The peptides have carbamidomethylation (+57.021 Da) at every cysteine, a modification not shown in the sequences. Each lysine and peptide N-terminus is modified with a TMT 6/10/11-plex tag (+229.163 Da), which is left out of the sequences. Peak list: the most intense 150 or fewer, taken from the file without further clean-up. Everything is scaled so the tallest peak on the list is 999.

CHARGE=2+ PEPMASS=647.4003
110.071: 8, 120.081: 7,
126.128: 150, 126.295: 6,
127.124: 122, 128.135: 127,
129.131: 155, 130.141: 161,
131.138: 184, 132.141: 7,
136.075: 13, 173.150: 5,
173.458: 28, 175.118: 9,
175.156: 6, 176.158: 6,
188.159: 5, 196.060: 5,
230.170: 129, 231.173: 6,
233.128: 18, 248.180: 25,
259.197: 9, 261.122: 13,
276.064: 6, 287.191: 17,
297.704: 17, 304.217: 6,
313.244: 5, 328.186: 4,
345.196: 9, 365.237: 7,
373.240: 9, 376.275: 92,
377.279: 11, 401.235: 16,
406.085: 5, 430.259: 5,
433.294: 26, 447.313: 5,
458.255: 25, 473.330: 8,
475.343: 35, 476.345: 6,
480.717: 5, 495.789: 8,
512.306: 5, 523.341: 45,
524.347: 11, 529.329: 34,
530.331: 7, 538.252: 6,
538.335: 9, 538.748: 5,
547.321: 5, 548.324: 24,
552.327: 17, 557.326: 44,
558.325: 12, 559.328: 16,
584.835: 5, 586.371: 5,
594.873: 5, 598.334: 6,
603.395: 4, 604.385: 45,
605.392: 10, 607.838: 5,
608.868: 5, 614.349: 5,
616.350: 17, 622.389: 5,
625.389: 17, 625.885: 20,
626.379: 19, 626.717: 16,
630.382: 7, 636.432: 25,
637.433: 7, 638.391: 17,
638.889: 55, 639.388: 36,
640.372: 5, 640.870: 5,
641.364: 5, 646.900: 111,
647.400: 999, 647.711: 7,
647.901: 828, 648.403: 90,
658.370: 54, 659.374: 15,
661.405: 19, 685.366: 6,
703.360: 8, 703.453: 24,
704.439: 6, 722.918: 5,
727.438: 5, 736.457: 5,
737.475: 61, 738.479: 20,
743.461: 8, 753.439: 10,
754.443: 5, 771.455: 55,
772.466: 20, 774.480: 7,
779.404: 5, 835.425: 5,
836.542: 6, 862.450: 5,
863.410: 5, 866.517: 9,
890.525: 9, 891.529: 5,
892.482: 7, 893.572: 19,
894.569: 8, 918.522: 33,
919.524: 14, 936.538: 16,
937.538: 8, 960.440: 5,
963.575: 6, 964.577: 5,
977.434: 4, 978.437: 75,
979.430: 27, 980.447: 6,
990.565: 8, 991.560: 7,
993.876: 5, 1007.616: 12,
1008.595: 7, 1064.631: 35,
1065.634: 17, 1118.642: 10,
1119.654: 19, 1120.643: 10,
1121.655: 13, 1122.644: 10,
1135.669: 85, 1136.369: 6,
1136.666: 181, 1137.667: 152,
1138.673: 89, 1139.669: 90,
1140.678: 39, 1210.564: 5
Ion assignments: 120.08 immonium F | 126.13 reporter | 127.12 reporter | 128.14 reporter | 129.13 reporter | 130.14 reporter | 131.14 reporter | 132.14 reporter 13C | 230.17 intact tag | 231.17 intact tag 13C | 259.20 a1 | 287.19 b1 | 373.24 a2 | 376.28 y1 | 377.28 y1 13C | 401.24 b2 | 430.26 a3 | 458.26 b3 | 495.79 y7-NH3^2 | 523.34 y2 | 524.35 y2 13C | 529.33 a4 | 530.33 a4 13C | 557.33 b4 | 558.33 b4 13C | 636.43 y3 | 637.43 y3 13C | 638.39 precursor-H2O^2 | 638.89 precursor-NH3^2 | 639.39 precursor-NH3^2 13C | 647.40 precursor^2 | 647.90 precursor^2 13C | 648.40 precursor^2 13C2 | 658.37 b5 | 659.37 b5 13C | 737.48 y4 | 738.48 y4 13C | 743.46 a6 | 753.44 b6-H2O | 754.44 b6-H2O 13C | 771.46 b6 | 836.54 y5 | 890.53 a7 | 891.53 a7 13C | 893.57 y6 | 894.57 y6 13C | 918.52 b7 | 919.52 b7 13C | 1007.62 y7
Ranked matches: {"GNGVTLFK": "almost certain, 99%"}
Modified residues: only the fixed ones
Formula: C54[13C]8H102N12[15N]2O15
Theoretical neutral mass: 1292.7858 Da
Precursor mass error: +0.2 ppm
Explained intensity: 68%
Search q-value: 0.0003
Precursor neutral mass: 1292.786 Da

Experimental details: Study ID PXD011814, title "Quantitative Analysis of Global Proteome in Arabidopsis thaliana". The sample is from Arabidopsis thaliana. The sample: material: seedling. Enzymatic digestion was performed using trypsin. Run on Q Exactive, fragmented with HCD.